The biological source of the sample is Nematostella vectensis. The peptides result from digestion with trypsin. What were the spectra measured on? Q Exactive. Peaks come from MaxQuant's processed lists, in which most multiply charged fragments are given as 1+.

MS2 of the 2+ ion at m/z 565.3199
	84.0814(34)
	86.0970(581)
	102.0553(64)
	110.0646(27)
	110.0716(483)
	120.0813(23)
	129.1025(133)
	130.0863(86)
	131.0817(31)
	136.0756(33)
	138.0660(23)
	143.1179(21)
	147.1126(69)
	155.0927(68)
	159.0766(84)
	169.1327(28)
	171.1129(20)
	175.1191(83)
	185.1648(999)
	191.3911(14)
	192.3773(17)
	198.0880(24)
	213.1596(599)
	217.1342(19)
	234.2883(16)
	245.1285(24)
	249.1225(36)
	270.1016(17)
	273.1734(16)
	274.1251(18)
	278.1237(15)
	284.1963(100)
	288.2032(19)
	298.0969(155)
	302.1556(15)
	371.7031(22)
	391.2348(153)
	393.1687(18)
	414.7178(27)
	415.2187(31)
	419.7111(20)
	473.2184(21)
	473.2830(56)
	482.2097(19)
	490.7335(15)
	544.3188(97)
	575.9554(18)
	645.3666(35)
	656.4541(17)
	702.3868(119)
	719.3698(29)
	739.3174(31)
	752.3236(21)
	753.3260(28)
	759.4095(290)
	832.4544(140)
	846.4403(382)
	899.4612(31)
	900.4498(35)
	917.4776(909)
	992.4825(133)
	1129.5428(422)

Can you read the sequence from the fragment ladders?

At charge 2+, a precursor m/z of 565.3199 gives a neutral mass of 1128.625 Da.

Reading from the C-terminal end, the y series starts at water plus a proton (19.018):
y1 175.1191: +156.1013 = R
y2 288.2032: +113.0841 = L/I
y4 473.2830: +185.0798 = possibly A + N, or G + Q
y5 544.3188: +71.0358 = A
y6 645.3666: +101.0478 = T
y7 702.3868: +57.0202 = G
y8 759.4095: +57.0227 = G
y9 846.4403: +87.0308 = S
y10 917.4776: +71.0373 = A
End of the y ladder to MH+: 212.15 = possibly L/I + V

b ladder (N-terminus first), start = proton (1.007):
b2 213.1596: +212.1523 = possibly L/I + V
b3 284.1963: +71.0367 = A

So far the sequence reads (212.1523 Da)ASGGTA(185.0798 Da)LR, with masses in place of the unread parts. L = Leu or Ile.

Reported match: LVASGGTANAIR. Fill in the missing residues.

LV accounts for the 212.1523 gap (calc. 212.152).
NA accounts for the 185.0798 gap (calc. 185.080).
Calculated mass 1128.625 Da; observed 1128.625 Da.

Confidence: very strong
Peak annotations: y1 (175.1191), y2 (288.2032), y4 (473.2830), y5 (544.3188), y6 (645.3666), y7 (702.3868), y8 (759.4095), y9 (846.4403), y10 (917.4776), b2 (213.1596), b3 (284.1963), y9-H2O 2+ (414.7178), y10-H2O (899.4612), y10-NH3 (900.4498), a2 (185.1648), internal AS-CO (131.0817), internal VA-CO (143.1179), internal AS (159.0766), internal VA (171.1129), L/I immonium (86.0970)